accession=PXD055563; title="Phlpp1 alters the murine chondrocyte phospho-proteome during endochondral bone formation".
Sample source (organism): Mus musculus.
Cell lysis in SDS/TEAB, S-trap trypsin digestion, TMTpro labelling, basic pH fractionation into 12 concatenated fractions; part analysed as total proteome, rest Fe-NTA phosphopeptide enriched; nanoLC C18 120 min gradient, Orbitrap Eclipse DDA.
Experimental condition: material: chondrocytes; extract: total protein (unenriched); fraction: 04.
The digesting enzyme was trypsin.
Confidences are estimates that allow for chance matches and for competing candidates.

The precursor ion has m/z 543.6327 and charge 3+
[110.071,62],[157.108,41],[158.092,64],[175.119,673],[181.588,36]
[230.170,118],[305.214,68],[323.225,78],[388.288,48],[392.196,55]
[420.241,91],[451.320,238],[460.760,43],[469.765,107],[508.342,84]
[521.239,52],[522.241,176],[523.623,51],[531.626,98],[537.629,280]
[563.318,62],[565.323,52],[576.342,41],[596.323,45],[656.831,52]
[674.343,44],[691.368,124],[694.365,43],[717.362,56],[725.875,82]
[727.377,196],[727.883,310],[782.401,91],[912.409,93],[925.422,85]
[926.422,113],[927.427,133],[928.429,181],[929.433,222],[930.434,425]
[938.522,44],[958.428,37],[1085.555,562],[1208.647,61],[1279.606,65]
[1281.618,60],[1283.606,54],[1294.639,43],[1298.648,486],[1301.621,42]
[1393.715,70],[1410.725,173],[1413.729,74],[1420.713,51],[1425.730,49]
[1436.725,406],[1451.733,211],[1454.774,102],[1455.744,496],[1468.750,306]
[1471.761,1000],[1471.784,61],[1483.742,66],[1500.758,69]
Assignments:
mz,ion
175.119,y(1)+
727.883,b(7)++
537.629,parent-H2O+++
691.368,b(3)+
469.765,y(5)++
1454.774,b(7)+
420.241,b(1)+
305.214,cleaved tag
158.092,y(1)-NH3+
596.323,y(7)-H2O++
938.522,y(5)+
674.343,b(3)-NH3+
460.760,y(5)-H2O++
157.108,y(1)-H2O+
576.342,b(2)+
Match: (tmtpro)-DRDSEK(tmtpro)DR
Estimated probability: 0.98
Modifications: a TMTpro tag on the N-terminus and a TMTpro tag on K6 | Formula: C54[13C]14H115N17[15N]4O24 | Matched intensity: 22% | Bonds covered: 4 of 7 | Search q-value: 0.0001 | From protein: Pre-mRNA-processing factor 40 homolog A (Prpf40a, Q9R1C7) | Observed mass: 1627.876 Da | Stretches of unproven order: S4-D7